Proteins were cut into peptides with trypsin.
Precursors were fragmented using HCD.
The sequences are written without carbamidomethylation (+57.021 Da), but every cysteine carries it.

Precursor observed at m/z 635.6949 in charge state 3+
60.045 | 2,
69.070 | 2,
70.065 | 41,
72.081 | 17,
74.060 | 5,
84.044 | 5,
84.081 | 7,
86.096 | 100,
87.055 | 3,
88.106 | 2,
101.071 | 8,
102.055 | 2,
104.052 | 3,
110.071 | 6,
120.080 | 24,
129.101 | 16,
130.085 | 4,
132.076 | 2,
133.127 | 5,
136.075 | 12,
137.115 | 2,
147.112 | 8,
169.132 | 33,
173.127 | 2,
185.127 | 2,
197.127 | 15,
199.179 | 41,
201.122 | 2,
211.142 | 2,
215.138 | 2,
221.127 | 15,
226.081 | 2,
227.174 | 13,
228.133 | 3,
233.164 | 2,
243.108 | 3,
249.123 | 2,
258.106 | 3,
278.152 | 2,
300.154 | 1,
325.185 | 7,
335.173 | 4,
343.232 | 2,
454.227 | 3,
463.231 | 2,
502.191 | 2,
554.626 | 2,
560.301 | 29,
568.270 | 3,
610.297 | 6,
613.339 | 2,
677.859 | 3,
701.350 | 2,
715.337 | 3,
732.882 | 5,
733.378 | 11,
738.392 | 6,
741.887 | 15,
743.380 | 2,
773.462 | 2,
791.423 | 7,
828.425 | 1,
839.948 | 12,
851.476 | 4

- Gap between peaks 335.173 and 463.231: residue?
  The observed gap, 128.058, agrees with the residue mass of glutamine (Q), 128.059.

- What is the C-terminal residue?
  Lysine, written K.

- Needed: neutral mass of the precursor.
  1904.063 Da, i.e. (m/z − 1.00728) × 3.

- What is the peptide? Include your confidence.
  LLPVQENFLLKFQGMK - 0.99

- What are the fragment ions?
  86.096 imm L/I, 70.065 imm P, 199.179 a2, 169.132 int PV-CO, 560.301 y14+++, 120.080 imm F, 72.081 imm V, 129.101 y1-H2O, 197.127 int PV, 741.887 y12++, 227.174 b2, 839.948 y14++, 733.378 y12-NH3++, 147.112 y1, 101.071 imm Q, 791.423 y13++, 84.081 imm K-NH3, 325.185 int PVQ, 738.392 y6, 610.297 y5, 74.060 y1++, 84.044 imm E-H2O, 732.882 y12-H2O++, 851.476 y7, 130.085 y1-NH3, 335.173 y3, 677.859 y11++, 87.055 imm N, 715.337 int PVQENF, 568.270 int PVQEN, 258.106 int QE, 228.133 int VQ, 104.052 imm M, 454.227 int PVQE, 613.339 y10++, 463.231 y4, 102.055 imm E, 278.152 y2, 211.142 int LP